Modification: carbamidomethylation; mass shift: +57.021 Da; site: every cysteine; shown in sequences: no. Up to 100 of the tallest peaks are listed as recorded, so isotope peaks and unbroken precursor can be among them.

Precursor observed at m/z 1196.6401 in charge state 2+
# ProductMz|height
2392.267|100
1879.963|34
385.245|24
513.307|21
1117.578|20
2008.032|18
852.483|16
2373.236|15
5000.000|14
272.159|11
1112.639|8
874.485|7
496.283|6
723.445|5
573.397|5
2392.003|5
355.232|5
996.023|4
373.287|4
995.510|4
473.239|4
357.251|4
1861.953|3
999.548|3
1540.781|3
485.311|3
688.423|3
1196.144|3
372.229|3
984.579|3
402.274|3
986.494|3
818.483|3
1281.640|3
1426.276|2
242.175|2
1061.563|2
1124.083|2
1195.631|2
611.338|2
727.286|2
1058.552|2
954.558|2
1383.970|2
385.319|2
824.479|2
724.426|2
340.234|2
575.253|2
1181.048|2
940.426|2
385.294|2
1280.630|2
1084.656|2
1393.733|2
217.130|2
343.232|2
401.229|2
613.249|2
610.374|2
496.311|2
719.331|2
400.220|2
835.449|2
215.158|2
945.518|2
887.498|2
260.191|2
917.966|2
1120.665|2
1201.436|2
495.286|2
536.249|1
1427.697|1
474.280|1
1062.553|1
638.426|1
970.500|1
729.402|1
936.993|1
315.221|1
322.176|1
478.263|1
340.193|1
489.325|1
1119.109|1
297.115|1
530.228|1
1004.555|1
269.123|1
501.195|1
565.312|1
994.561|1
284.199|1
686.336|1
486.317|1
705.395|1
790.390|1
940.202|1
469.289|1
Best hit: SALIQPLEFLYNEGEDVTLLK (0.99)
Mods: none
Formula: C110H174N24O35
Mass error: +3.5 ppm
Intensity explained: 67%
Cleavages seen: 12 of 20
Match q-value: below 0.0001
Observed mass: 2391.266 Da
Residues the ladder does not order: S1-L3, P6-L7, N12-E13, G14-E15, V17-T18, L19-K21
Fragment assignments:
ion	m/z
b3+	272.159
LIQ internal	355.232
a4+	357.251
y3+	373.287
b4+	385.245
a5+	485.311
a5+ M+1	486.317
b5-H2O+	495.286
b5-NH3+	496.283
b5+	513.307
y5+	573.397
y6+	688.423
b7+	723.445
b8-NH3+	835.449
b8+	852.483
y8+	874.485
y9-NH3+	986.494
y17-H2O++	995.510
b9+	999.548
b10+	1112.639
y10+	1117.578
y11+	1280.630
y11+ M+1	1281.640
y12+	1393.733
y13+	1540.781
y16-H2O+	1861.953
y16+	1879.963
y17+	2008.032
parent+	2392.267

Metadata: Sampled organism(s): Adineta vaga. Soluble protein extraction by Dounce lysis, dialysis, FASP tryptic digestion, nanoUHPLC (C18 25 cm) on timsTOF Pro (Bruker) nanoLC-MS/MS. Digestion protease: trypsin. MS used: timsTOF Pro.